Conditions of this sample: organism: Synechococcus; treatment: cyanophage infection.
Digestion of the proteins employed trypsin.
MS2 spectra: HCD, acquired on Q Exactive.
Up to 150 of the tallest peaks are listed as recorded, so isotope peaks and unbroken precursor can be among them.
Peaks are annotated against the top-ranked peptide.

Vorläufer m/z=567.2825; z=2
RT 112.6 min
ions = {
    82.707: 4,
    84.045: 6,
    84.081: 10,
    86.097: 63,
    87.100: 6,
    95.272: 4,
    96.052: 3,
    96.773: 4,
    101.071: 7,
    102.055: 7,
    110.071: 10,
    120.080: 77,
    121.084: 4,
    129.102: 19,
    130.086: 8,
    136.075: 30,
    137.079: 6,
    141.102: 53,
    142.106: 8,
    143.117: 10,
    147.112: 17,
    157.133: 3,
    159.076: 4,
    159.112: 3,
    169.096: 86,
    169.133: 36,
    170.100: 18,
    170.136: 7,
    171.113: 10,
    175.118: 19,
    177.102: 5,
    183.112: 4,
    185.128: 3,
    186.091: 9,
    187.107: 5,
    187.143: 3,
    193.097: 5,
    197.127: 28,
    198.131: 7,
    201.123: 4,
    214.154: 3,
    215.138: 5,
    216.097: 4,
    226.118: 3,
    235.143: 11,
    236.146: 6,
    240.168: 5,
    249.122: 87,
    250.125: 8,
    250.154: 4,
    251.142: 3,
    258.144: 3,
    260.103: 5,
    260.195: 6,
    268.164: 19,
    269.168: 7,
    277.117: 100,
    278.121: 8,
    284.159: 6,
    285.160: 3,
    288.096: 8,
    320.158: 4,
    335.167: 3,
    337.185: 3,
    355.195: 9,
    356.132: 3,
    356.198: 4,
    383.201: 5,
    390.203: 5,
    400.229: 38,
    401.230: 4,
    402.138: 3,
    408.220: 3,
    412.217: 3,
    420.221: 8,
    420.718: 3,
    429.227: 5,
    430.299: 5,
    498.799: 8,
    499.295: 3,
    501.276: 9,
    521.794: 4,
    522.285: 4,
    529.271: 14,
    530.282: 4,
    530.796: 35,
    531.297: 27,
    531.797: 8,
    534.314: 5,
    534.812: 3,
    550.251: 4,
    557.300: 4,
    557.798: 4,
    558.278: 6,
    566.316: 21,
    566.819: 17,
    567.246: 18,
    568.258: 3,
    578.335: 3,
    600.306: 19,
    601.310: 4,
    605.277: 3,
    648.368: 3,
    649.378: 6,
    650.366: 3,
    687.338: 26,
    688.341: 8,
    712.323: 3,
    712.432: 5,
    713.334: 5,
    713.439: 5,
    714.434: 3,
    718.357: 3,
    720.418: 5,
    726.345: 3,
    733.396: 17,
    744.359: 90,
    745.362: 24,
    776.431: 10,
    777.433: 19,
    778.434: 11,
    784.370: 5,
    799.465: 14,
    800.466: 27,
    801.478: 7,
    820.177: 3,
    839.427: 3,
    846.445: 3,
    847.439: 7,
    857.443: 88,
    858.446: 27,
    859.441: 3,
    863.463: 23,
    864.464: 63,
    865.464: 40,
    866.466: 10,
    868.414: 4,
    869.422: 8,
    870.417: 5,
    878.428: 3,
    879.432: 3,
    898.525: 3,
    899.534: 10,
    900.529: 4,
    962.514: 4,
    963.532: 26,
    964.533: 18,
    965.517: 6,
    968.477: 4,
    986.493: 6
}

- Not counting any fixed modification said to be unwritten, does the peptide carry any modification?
  None to report.

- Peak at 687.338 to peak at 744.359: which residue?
  The interval measures 57.021 and matches glycine (G), residue mass 57.021.

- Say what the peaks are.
  175.12 → y1 +R
400.23 → y3 +PQ
529.27 → y4 +E
600.31 → y5 +A
687.34 → y6 +S
744.36 → y7 +G
857.44 → y8 +L
429.23 → y8++
986.49 → y9 +E
277.12 → b2 +FE
390.20 → b3 +L
383.20 → y3-NH3
335.17 → y6-H2O++
726.35 → y7-H2O
839.43 → y8-H2O
420.22 → y8-H2O++
968.48 → y9-H2O
249.12 → a2
558.28 → precursor-H2O++
143.12 → internal LG-CO
159.08 → internal SA
171.11 → internal LG
216.10 → internal GSA
226.12 → internal PQ
258.14 → internal LGS
84.05 → immonium E-H2O
86.10 → immonium L/I
101.07 → immonium Q
102.06 → immonium E
120.08 → immonium F
87.10 → immonium L/I iso1
121.08 → immonium F iso1
250.13 → a2 iso1
278.12 → b2 iso1
401.23 → y3 iso1
601.31 → y5 iso1
688.34 → y6 iso1
745.36 → y7 iso1
858.45 → y8 iso1

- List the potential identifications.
  FELGSAEPQR
Confidence in the match: almost certain
Likely co-fragmented peptide: APVSGAAM[Oxidation]GLIK (2+, m/z 565.81): y1 147.11, b2 169.10, y2 260.20, b3 268.16, b4 355.20, b5 412.22, y4 430.30, y6 648.37, y8 776.43, y9 863.46